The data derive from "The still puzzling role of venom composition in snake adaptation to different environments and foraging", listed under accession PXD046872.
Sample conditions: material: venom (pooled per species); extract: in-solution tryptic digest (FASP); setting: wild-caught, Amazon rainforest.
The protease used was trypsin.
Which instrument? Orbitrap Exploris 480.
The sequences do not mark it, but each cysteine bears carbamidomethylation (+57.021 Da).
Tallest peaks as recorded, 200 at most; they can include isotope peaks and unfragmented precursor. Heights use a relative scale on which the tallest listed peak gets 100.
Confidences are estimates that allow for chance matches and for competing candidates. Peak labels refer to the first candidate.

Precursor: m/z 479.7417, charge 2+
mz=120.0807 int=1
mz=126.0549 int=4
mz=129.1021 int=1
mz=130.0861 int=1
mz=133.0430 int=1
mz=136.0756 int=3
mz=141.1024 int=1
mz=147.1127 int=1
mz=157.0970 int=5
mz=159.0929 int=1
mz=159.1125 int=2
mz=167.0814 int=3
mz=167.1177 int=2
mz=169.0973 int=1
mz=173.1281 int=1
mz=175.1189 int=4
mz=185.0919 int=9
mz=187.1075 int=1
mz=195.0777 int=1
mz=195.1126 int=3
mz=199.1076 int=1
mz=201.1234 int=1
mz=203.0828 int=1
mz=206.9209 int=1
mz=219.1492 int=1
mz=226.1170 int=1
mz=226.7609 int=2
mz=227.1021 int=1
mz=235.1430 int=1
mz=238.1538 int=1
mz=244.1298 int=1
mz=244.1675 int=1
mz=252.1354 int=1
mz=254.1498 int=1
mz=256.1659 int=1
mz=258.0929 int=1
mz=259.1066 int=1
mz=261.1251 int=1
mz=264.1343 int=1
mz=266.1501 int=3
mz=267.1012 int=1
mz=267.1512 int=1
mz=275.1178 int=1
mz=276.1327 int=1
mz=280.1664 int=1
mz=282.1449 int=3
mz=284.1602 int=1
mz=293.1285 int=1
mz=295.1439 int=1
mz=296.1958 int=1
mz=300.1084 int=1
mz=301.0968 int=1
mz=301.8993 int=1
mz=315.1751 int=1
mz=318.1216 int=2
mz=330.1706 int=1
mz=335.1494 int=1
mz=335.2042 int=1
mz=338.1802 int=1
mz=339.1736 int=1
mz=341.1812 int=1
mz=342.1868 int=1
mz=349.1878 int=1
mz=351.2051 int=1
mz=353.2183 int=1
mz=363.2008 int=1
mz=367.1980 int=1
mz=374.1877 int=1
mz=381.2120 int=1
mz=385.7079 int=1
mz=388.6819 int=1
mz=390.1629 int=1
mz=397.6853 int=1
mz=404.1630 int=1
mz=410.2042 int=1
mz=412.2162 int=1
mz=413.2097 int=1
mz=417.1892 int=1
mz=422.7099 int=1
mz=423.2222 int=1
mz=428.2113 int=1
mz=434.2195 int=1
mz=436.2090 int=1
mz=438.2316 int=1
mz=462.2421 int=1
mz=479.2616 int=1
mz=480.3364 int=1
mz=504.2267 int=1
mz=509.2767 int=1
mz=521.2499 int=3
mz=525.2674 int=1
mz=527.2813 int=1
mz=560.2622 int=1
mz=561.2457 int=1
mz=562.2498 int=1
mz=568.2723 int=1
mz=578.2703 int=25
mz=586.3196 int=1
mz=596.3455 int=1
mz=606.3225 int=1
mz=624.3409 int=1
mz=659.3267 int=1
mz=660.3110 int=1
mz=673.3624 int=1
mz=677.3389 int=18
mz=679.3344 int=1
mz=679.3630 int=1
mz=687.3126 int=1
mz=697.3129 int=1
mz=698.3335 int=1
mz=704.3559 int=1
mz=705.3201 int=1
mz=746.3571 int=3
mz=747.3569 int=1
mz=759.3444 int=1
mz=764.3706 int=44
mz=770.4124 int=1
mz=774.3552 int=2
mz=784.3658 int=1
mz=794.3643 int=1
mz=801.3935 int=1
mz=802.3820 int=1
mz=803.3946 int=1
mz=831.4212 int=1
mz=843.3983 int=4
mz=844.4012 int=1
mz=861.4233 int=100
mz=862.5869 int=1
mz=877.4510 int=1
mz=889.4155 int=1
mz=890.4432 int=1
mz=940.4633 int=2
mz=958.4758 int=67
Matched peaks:
internal VG-CO 129.1021
immonium C(cam) 133.0430
internal VG 157.0970
internal SV-CO 159.1125
internal PS-H2O 167.0814
a2 167.1177
internal SV-H2O 169.0973
y1 175.1189
internal PS 185.0919
internal SV 187.1075
b2 195.1126
internal SVG-H2O 226.1170
internal SVG 244.1298
a3 254.1498
y4²⁺ 261.1251
b3-H2O 264.1343
internal PSV-H2O 266.1501
internal PSV-H2O M+1 267.1512
b3 282.1449
internal PSV 284.1602
y2-NH3 318.1216
y6-H2O²⁺ 330.1706
y2 335.1494
y6²⁺ 339.1736
internal PSVG 341.1812
internal PSVG M+1 342.1868
a4 353.2183
b4-H2O 363.2008
b4 381.2120
y3-NH3 417.1892
internal PSVGS 428.2113
y3 434.2195
b5 438.2316
y4-NH3 504.2267
y4 521.2499
b6 525.2674
internal PSVGSV 527.2813
y5-H2O 560.2622
y5-NH3 561.2457
y5-NH3 M+1 562.2498
y5 578.2703
b7-H2O 606.3225
b7 624.3409
y6-H2O 659.3267
y6-NH3 660.3110
y6 677.3389
y7-H2O 746.3571
y7-H2O M+1 747.3569
y7 764.3706
b8 784.3658
y8 861.4233
parent 958.4758
Rank 1: PPSVGSVCR (0.99)
Precursor error: -1.4 ppm; Cleavages seen: 8 of 8; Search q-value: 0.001; Measured neutral mass: 957.469 Da; Residues whose order the peaks leave open: none